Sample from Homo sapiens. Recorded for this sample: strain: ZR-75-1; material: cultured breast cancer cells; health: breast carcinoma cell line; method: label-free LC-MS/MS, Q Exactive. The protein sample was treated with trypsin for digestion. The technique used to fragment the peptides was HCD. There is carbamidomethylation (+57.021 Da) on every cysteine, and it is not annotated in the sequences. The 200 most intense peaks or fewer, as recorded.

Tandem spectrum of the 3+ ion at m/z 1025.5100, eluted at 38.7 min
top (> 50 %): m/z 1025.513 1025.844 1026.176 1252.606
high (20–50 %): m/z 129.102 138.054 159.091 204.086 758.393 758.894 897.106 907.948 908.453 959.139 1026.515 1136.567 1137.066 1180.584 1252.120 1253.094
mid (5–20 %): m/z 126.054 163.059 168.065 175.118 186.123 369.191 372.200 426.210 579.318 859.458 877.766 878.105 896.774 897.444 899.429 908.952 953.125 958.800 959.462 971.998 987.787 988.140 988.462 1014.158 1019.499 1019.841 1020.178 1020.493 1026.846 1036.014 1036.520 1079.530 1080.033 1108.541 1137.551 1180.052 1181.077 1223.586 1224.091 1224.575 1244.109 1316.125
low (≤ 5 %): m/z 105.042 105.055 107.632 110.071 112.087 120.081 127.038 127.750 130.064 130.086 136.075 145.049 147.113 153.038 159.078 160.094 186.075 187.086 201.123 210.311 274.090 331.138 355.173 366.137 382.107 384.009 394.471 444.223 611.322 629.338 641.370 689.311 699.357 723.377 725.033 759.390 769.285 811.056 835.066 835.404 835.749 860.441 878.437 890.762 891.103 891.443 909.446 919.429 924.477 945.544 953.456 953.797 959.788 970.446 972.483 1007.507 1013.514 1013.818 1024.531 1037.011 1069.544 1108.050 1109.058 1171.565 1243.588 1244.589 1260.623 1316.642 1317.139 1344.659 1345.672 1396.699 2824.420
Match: LSWGKGSSGGSGAKPSDAASEAARPATSTLNR, 99%
Modified residues: none; Error: -3.1 ppm; Share of listed intensity explained: 62%; Cleavages seen: 16 of 31; Protein match: Eukaryotic translation initiation factor 4 gamma 1 (EIF4G1, Q04637); Taxon: Homo sapiens; Residues the ladder does not order: L1-S2, P15-D17, A18-E21, A22-R24, P25-N31
Ion assignments: 175.118 is y1 +R; 859.458 is y8; 579.318 is y11 2+ +AAR; 758.393 is y15 2+; 907.948 is y18 2+ +PSD; 971.998 is y19 2+ +K; 1007.507 is y20 2+ +A; 1036.014 is y21 2+ +G; 1079.530 is y22 2+ +S; 1108.050 is y23 2+ +G; 1136.567 is y24 2+ +G; 1223.586 is y26 2+ +SS; 1252.120 is y27 2+ +G; 1344.659 is y29 2+ +GK; 896.774 is y29 3+; 958.800 is y30 3+ +W; 201.123 is b2 +LS; 444.223 is b4 +WG; 629.338 is b6 +KG; 1260.623 is b14; 1108.541 is b24 2+; 1171.565 is y25-NH3 2+; 369.191 is b3-H2O; 426.210 is b4-H2O; 611.322 is b6-H2O; 899.429 is b10-H2O; 1243.588 is b14-NH3; 1019.499 is parent-H2O 3+; 1025.513 is parent 3+; 186.123 is int(GK); 331.138 is int(SWG); 372.200 is int(WGK); 112.087 is immonium R-NH3; 159.091 is immonium W; 160.094 is immonium W M+1; 758.894 is y15 2+ M+1; 759.390 is y15 2+ M+2; 897.106 is y29 3+ M+1; 897.444 is y29 3+ M+2; 908.453 is y18 2+ M+1; 908.952 is y18 2+ M+2; 909.446 is y18 2+ M+3; 959.139 is y30 3+ M+1; 1019.841 is parent-H2O 3+ M+1; 1020.178 is parent-H2O 3+ M+2; 1025.844 is parent 3+ M+1; 1026.176 is parent 3+ M+2; 1026.515 is parent 3+ M+3; 1036.520 is y21 2+ M+1; 1080.033 is y22 2+ M+1; 1137.066 is y24 2+ M+1; 1224.091 is y26 2+ M+1; 1244.589 is b14-NH3 M+1